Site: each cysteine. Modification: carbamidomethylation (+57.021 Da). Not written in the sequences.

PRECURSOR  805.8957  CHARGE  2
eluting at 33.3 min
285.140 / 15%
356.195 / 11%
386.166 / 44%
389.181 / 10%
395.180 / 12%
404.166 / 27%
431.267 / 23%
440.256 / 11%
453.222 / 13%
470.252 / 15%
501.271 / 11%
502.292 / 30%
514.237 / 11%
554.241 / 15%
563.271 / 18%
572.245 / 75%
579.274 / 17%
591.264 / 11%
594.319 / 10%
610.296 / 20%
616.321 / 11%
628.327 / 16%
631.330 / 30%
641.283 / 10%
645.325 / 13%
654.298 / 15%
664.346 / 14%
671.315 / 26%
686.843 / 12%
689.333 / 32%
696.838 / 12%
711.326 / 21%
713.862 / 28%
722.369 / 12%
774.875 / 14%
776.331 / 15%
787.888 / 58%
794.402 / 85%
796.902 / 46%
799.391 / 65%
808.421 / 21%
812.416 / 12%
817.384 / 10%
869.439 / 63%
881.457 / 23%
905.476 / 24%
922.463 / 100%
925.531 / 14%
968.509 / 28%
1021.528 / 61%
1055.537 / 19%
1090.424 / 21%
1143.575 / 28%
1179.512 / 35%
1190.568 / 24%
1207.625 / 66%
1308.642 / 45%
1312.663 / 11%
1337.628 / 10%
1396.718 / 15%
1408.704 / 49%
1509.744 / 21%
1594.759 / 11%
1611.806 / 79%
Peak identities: 356.195 -> internal-AGLN; 386.166 -> b4-H2O; 389.181 -> internal-TTW; 431.267 -> y4; 453.222 -> y8-NH3++; 502.292 -> y5; 572.245 -> b5-H2O; 631.330 -> y6; 671.315 -> b6-H2O; 689.333 -> b6; 696.838 -> y12-NH3++; 794.402 -> y7; 796.902 -> prec-H2O++; 817.384 -> b7; 922.463 -> y8; 1021.528 -> y9; 1190.568 -> y10-NH3; 1207.625 -> y10; 1308.642 -> y11
Candidate sequences: {"SNTTWVQYEAGLNK": "99%"}
Chemical formula: C71H107N19O24 | Intensity explained: 43% | Backbone bonds with an ion: 8 of 13 | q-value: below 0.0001 | Protein match: GDSL-like Lipase/Acylhydrolase family protein (SAMN05444388_103231, A0A1M5KVJ9) | Position in protein: 200-213 | Organism: Flavobacterium johnsoniae | Precursor neutral mass: 1609.777 Da | Residues whose order the peaks leave open: S1-T3, G11-K14

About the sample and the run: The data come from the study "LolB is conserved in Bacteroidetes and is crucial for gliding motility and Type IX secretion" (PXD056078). Source organism: Flavobacterium johnsoniae. Enzyme used for proteolysis: trypsin. Acquisition was done on timsTOF Pro.